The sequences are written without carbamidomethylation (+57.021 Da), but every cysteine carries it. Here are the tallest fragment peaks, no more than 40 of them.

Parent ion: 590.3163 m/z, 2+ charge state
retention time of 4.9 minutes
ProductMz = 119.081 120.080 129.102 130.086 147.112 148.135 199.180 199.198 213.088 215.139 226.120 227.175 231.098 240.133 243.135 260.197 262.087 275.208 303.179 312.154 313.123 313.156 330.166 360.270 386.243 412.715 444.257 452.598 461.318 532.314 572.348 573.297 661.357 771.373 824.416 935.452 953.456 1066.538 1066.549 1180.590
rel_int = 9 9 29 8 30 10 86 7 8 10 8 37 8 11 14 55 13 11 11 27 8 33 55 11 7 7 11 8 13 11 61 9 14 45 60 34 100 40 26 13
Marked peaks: [(953.456, "y7"), (199.180, "a2"), (824.416, "y6"), (1066.538, "y8"), (227.175, "b2"), (935.452, "y7-H2O"), (147.112, "y1"), (129.102, "y1-H2O"), (243.135, "internal-LE"), (661.357, "y5"), (275.208, "y2"), (532.314, "y4"), (215.139, "internal-LE-CO"), (130.086, "y1-NH3"), (386.243, "y3-NH3"), (412.715, "y6^2+")]
Plausible peptides:
1. ILEYEEQKK | 0.99
Mods: none; Chemical formula: C53H86N12O18; Mass error: -0.2 ppm; Intensity explained: 52%; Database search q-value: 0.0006; Neutral mass: 1178.618 Da; Stretches of unproven order: E6-Q7

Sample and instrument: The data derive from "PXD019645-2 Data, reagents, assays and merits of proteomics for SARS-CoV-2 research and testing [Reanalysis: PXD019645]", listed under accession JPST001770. The sample was digested using trypsin. Mass spectrometer: Orbitrap Fusion Lumos.